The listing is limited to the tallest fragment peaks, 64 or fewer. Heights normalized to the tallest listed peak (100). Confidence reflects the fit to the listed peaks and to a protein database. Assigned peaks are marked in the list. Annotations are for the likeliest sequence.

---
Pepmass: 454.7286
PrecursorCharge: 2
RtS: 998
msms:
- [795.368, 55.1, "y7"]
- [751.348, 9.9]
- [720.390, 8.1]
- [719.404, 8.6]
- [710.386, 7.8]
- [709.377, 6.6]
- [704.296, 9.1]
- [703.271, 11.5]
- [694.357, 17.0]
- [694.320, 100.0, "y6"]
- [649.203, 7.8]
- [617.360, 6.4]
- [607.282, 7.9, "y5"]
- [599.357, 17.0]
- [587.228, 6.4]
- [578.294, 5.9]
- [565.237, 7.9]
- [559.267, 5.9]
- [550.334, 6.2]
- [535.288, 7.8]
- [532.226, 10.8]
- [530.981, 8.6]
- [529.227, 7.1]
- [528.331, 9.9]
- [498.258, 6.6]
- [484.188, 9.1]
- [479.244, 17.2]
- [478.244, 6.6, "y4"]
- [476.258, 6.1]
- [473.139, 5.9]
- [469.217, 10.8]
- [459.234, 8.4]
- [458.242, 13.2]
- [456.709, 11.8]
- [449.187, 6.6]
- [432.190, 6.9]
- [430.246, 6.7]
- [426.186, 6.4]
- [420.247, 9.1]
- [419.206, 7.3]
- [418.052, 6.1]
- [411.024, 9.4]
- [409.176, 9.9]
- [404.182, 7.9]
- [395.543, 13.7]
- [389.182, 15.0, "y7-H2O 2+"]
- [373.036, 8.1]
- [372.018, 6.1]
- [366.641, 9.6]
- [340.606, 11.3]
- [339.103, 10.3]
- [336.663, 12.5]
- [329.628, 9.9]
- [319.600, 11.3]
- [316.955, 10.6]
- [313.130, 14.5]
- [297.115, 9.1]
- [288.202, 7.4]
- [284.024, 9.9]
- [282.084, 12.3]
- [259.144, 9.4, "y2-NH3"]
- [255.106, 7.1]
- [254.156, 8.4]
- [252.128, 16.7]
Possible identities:
1. LTSEAMTR, 0.99
Elemental formula: C36H65N11O14S
Monoisotopic mass: 907.4433 Da
Bonds covered: 4 of 7
Protein's organism: Caulobacter vibrioides
Precursor neutral mass: 907.443 Da
Order taken from the database: A5-R8

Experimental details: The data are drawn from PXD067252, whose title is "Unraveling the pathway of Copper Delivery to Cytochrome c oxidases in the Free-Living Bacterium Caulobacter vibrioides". The sample comes from Caulobacter vibrioides NA1000. Protein cleavage by trypsin. What were the spectra measured on? timsTOF Pro.